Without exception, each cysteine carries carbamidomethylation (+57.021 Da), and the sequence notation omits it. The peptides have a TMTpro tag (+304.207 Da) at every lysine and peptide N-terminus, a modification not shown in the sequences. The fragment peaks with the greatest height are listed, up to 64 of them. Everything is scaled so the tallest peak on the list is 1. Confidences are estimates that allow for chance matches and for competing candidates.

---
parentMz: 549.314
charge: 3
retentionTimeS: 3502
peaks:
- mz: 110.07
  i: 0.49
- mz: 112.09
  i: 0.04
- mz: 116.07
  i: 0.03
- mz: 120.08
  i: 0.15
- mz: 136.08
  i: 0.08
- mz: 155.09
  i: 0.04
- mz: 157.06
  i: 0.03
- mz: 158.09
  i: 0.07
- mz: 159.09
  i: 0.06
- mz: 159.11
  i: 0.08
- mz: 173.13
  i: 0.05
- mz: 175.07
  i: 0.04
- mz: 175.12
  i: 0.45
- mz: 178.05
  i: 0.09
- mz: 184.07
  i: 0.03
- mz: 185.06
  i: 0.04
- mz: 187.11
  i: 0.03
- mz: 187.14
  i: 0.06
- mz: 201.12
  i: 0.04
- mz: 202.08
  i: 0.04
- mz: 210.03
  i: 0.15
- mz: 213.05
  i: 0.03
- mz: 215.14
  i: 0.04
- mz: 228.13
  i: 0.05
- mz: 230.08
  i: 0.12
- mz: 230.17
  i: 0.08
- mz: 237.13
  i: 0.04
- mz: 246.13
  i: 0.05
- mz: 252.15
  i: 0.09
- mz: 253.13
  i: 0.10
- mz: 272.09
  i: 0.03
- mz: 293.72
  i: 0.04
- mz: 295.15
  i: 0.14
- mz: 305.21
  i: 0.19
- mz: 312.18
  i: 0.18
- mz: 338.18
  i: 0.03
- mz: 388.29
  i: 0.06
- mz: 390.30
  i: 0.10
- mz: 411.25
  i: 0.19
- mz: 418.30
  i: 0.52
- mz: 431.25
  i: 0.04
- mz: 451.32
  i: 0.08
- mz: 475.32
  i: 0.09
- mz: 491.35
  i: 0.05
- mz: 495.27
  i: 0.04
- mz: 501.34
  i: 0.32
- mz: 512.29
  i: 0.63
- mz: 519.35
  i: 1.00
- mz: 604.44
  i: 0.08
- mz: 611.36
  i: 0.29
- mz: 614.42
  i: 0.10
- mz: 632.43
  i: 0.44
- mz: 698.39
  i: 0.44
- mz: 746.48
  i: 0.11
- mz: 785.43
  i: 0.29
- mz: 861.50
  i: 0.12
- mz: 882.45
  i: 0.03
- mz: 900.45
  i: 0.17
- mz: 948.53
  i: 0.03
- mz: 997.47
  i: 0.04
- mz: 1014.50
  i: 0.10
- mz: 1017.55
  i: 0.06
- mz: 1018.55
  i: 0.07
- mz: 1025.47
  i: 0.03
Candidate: LTLNDSSVTVHR
Estimated probability: 99%
Modifications: only the fixed ones; Elemental formula: C64[13C]7H121N19[15N]2O23; Monoisotopic mass: 1644.9120 Da; Explained intensity: 84%; Protein: Translation factor Guf1, mitochondrial (Guf1, Q8C3X4); Precursor neutral mass: 1644.920 Da
Annotation:
ion	m/z
immonium H	110.07
immonium R-NH3	112.09
internal SS-H2O	157.06
y1-NH3	158.09
internal SV-CO	159.11
internal VT-CO	173.13
internal SS	175.07
y1	175.12
internal SV	187.11
internal TL-CO	187.14
internal VT	201.12
internal ND-CO	202.08
internal TL	215.14
internal LN	228.13
internal ND	230.08
internal VH	237.13
y2-NH3	295.15
cleaved tag	305.21
y2	312.18
internal TVH	338.18
a1	390.30
y3	411.25
b1	418.30
a2	491.35
y4-NH3	495.27
b2-H2O	501.34
y4	512.29
b2	519.35
a3	604.44
y5	611.36
b3-H2O	614.42
b3	632.43
y6	698.39
b4	746.48
y7	785.43
b5	861.50
y8-H2O	882.45
y8	900.45
b6	948.53
y9-NH3	997.47
y9	1014.50
b7-H2O	1017.55
b7-H2O isotope	1018.55

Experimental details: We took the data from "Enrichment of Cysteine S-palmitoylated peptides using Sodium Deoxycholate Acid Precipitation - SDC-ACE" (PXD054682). Organisms in this study: Acyrthosiphon pisum and Mus musculus. Recorded for this sample: material: tissue membrane protein fraction (pooled TMT mix of six tissues); tmt channels: kidney, heart, brain, liver, brown adipose tissue, white adipose tissue (2 replicates each), tissue mixture; extract: SDC-ACE enriched de-palmitoylated peptides; method: TMTpro labelling, high pH RP fractionation, Orbitrap Exploris 480, HCD; fraction: high pH fraction 04. The peptides result from digestion with trypsin. Fragmentation was carried out by HCD.